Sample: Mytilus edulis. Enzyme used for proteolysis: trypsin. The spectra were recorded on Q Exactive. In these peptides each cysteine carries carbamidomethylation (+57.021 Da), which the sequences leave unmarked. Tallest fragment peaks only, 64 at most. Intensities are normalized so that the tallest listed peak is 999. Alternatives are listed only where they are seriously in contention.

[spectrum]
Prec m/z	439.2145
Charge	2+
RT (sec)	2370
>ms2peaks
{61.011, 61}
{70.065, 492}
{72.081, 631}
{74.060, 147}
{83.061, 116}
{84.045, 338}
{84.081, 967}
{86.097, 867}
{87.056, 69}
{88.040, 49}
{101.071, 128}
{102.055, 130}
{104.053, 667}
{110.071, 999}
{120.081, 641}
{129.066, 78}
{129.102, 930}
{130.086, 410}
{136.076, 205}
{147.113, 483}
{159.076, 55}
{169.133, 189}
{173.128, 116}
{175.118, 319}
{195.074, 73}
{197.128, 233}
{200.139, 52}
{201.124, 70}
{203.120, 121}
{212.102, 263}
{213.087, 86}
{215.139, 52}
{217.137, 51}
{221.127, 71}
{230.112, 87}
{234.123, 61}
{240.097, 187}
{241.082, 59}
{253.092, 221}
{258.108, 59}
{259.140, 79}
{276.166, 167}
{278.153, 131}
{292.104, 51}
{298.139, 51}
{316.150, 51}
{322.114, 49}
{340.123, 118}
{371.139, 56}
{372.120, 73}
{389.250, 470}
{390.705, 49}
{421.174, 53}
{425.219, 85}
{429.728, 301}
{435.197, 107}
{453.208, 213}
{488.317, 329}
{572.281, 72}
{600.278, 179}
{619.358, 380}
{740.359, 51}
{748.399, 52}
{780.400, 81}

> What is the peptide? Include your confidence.
HDSLFMK (almost certain)

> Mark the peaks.
* 110.071 = H immonium
* 84.081 = K-NH3 immonium
* 129.102 = y1-H2O+
* 86.097 = L/I immonium
* 104.053 = M immonium
* 120.081 = F immonium
* 147.113 = y1+
* 130.086 = y1-NH3+
* 253.092 = b2+
* 453.208 = b4+
* 600.278 = b5+
* 278.153 = y2+
* 340.123 = b3+
* 435.197 = b4-H2O+
* 425.219 = y3+
* 572.281 = a5+
* 740.359 = y6+
* 298.139 = int(DSL-H2O)
* 316.150 = int(DSL)
* 88.040 = D immonium
* 322.114 = b3-H2O+
Probable second peptide in the scan: QEMVLTR (2+, m/z 438.73): y1+ 175.118, b2+ 258.108, y2+ 276.166, y3+ 389.250, y4+ 488.317, y5+ 619.358, y6+ 748.399